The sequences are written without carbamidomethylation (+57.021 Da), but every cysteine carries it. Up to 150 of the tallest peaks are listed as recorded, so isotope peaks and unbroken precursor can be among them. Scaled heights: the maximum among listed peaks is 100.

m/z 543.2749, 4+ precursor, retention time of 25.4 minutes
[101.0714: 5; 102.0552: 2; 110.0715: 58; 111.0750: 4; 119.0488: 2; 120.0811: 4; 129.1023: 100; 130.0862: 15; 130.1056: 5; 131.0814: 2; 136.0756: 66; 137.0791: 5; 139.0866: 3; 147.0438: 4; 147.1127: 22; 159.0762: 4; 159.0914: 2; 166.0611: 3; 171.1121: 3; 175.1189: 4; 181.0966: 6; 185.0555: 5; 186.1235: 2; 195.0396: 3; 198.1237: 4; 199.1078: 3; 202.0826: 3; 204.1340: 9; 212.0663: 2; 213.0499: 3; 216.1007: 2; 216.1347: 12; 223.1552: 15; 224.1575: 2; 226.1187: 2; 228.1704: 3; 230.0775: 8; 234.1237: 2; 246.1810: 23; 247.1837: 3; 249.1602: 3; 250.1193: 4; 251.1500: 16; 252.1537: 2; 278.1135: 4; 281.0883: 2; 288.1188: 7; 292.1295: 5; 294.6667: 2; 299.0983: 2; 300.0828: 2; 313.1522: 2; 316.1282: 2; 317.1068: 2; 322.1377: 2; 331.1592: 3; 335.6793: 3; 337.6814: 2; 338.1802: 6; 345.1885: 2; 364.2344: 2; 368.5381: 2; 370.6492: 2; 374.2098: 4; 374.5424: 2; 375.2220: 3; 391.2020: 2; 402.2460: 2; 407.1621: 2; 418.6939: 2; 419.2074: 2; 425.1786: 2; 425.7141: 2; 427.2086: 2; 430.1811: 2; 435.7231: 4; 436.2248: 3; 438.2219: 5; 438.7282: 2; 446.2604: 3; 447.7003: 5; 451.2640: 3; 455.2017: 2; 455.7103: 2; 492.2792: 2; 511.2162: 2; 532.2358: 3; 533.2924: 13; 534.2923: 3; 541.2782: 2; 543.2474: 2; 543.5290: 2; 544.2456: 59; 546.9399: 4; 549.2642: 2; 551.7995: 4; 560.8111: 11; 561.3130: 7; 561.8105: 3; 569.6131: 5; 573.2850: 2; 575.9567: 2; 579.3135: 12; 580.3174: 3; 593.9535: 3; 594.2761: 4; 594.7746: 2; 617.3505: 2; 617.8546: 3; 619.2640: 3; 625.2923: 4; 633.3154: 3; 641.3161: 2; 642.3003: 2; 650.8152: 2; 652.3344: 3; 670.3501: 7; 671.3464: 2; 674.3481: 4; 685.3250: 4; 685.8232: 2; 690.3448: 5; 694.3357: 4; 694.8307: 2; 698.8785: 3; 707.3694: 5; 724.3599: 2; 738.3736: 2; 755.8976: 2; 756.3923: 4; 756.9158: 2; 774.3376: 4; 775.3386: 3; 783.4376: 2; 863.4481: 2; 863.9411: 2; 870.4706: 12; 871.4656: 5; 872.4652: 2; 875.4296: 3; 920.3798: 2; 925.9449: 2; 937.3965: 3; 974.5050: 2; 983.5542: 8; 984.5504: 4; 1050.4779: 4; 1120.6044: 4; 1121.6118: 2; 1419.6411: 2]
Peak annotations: y1 at 147.11, y2 at 246.18, y3 at 375.22, y4 at 446.26, y5 at 533.29, y6 at 670.35, y6++ at 335.68, y7 at 783.44, y8 at 870.47, y9 at 983.55, y9++ at 492.28, y10 at 1120.60, y10++ at 560.81, y10+++ at 374.21, y11++ at 617.35, y12++ at 698.88, y13++ at 755.90, y15++ at 863.45, y17+++ at 652.33, b2 at 216.13, b3 at 331.16, b5 at 532.24, b7 at 774.34, b8 at 937.40, b9 at 1050.48, b10++ at 594.28, b11++ at 650.82, b12++ at 694.34, b17+++ at 642.30, y1-H2O at 129.10, y1-NH3 at 130.09, y2-H2O at 228.17, y10-H2O++ at 551.80, b2-H2O at 198.12, b2-NH3 at 199.11, b3-H2O at 313.15, b6-NH3++ at 322.14, b8-NH3 at 920.38, b12-H2O++ at 685.33, internal SA-CO at 131.08, internal SA at 159.08, internal NS at 202.08, internal IH-CO at 223.16, internal DN at 230.08, internal NY-CO at 250.12, internal IH at 251.15, internal NY at 278.11, internal SAE at 288.12, internal DNS-H2O at 299.10, internal DNS at 317.11, internal HIS at 338.18, internal IHI at 364.23, internal HSAE at 425.18, internal IHIS at 451.26, Q immonium at 101.07, E immonium at 102.06, H immonium at 110.07, Y immonium at 136.08, H immonium 13C at 111.08, y1-H2O 13C at 130.11, Y immonium 13C at 137.08, internal IH-CO 13C at 224.16, y2 13C at 247.18, internal IH 13C at 252.15, y10+++ 13C at 374.54, y5 13C at 534.29, y10++ 13C at 561.31, y10++ 13C2 at 561.81, b10++ 13C at 594.77, y11++ 13C at 617.85, b12-H2O++ 13C at 685.82, y13++ 13C at 756.39, b7 13C at 775.34, y9 13C at 984.55, y10 13C at 1121.61
Proposed peptide: SKDNSQNYIHISIHSAEVK
Match confidence: 99%
Formula: C93H148N28O32
Calculated mass: 2169.0814 Da
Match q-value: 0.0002
Precursor neutral mass: 2169.070 Da

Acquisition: The origin of the sample is Salmo salar. Naive Atlantic salmon were challenged with the amoeba Paramoeba perurans, the cause of amoebic gill disease, and gill and serum were sampled from unchallenged controls and at 2, 3, 4, 7, 9, 11 and 14 days post-inoculation (four fish per timepoint). Label-free proteomics compared each timepoint with naive controls to characterise the early host immune response. This deposit holds serum runs only. The sample: material: blood serum. Proteins were cut into peptides with trypsin. How were the spectra acquired? On Q Exactive, using HCD.